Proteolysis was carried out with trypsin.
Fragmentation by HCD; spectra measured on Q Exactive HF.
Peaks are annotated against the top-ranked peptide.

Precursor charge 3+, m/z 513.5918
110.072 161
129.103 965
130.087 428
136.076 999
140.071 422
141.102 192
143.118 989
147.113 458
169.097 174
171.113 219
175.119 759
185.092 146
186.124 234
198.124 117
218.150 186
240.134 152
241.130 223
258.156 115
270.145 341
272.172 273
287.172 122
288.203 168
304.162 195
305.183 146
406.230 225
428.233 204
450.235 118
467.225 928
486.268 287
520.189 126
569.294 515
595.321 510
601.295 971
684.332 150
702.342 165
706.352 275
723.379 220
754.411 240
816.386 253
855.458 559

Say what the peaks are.
175.119: y1 +R
304.162: y2 +E
467.225: y3 +Y
595.321: y4 +K
723.379: y5 +Q
258.156: b2 +TR
486.268: b4 +VE
601.295: b5 +D
702.342: b6 +T
816.386: b7 +N
706.352: y5-NH3
241.130: b2-NH3
684.332: b6-H2O
136.076: Y immonium

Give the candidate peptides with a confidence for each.
- TRVEDTNQKYER (99%)

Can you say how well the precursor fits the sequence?
With a calculated m/z of 513.5901, the error comes to +3.3 ppm.

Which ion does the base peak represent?
m/z 136.076 represents Y immonium, namely the immonium ion of tyrosine.

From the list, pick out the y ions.
y1, y2, y3, y4 and y5.